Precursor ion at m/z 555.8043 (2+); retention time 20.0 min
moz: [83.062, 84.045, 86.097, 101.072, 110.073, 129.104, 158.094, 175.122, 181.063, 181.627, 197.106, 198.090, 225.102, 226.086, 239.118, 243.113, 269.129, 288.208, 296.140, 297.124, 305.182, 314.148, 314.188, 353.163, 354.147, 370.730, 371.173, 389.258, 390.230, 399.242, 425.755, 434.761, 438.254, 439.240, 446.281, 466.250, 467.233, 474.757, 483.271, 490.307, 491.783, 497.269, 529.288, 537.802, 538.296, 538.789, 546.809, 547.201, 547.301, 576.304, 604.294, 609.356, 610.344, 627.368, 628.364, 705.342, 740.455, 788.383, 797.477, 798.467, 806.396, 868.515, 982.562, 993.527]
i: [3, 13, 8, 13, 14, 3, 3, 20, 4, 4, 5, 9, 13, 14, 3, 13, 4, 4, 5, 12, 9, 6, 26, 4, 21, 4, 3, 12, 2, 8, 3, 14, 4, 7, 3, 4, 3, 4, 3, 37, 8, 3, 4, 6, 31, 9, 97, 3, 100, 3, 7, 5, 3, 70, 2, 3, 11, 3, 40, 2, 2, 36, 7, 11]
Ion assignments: 175.122 [y(1)]; 288.208 [y(2)]; 389.258 [y(3)]; 490.307 [y(4)]; 627.368 [y(5)]; 314.188 [y(5)++]; 740.455 [y(6)]; 370.730 [y(6)++]; 797.477 [y(7)]; 399.242 [y(7)++]; 868.515 [y(8)]; 434.761 [y(8)++]; 982.562 [y(9)]; 491.783 [y(9)++]; 243.113 [b(2)]; 314.148 [b(3)]; 371.173 [b(4)]; 158.094 [y(1)-NH3]; 609.356 [y(5)-H2O]; 610.344 [y(5)-NH3]; 305.182 [y(5)-H2O++]; 425.755 [y(8)-H2O++]; 483.271 [y(9)-NH3++]; 225.102 [b(2)-H2O]; 226.086 [b(2)-NH3]; 296.140 [b(3)-H2O]; 297.124 [b(3)-NH3]; 353.163 [b(4)-H2O]; 354.147 [b(4)-NH3]; 466.250 [b(5)-H2O]; 467.233 [b(5)-NH3]; 604.294 [b(6)-NH3]; 705.342 [b(7)-NH3]; 806.396 [b(8)-NH3]; 101.072 [a(1)]; 546.809 [prec-H2O++]; 547.301 [prec-NH3++]; 239.118 [int(HT)]; 84.045 [Imm-Q-NH3]; 86.097 [Imm-L/I]; 110.073 [Imm-H]
Best hit: QNAGIHTTIR, very strong
Elemental formula: C46H79N17O15; Explained intensity: 84%; Bond coverage: 9 of 9; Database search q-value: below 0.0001; Measured neutral mass: 1109.594 Da

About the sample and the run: Biological source: Arabidopsis thaliana. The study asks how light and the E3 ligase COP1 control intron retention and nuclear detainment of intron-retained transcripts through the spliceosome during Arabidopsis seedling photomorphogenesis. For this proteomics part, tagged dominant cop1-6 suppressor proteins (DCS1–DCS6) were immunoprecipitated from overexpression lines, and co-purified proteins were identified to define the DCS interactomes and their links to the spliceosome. Sample details: genotype: DCS1 overexpression (YFP tag); treatment: immunoprecipitation bait DCS1 (YFP tag). Digestion protease: trypsin. Which instrument and fragmentation? Orbitrap Fusion and HCD.